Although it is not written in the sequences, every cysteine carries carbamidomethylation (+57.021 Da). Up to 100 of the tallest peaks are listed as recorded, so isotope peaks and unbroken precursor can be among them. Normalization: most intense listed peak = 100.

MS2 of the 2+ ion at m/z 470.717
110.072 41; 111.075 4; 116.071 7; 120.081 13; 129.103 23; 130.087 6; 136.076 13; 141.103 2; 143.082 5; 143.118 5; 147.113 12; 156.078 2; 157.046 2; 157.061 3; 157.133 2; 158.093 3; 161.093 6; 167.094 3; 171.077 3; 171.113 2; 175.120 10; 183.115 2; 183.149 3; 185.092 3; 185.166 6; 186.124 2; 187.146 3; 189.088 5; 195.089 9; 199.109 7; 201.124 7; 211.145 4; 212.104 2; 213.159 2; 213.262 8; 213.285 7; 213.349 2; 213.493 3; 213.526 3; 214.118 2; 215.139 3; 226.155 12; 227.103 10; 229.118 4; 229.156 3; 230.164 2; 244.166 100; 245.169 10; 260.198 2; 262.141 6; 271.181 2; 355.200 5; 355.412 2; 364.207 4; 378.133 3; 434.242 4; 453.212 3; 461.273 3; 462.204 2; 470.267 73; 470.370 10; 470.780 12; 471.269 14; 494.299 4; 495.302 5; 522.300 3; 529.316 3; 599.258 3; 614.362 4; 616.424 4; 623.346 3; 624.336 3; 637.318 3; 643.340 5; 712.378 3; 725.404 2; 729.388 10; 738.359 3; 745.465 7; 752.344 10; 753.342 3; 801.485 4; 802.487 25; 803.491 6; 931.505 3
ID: STDDFIDK - highly likely, 90%
Modified residues: none
Share of listed intensity explained: 15%
Protein match: Nck-associated protein 1 (nckap1, B0S6R1)
Location: 396-403
Protein's organism: Danio rerio
Residues whose order the peaks leave open: S1-T2, F5-I6
Ions assigned:
mz,ion
129.103,y1-H2O
120.081,F immonium
147.113,y1
752.344,y6
130.087,y1-NH3
161.093,a2
262.141,y2
189.088,b2
637.318,y5
171.077,b2-H2O
522.300,y4
753.342,y6 isotope
462.204,parent-NH3++

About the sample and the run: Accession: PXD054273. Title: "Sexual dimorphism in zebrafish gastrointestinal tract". The material is from Danio rerio. The digest was prepared with trypsin. Instrument used: Q Exactive HF. Fragmentation used: HCD.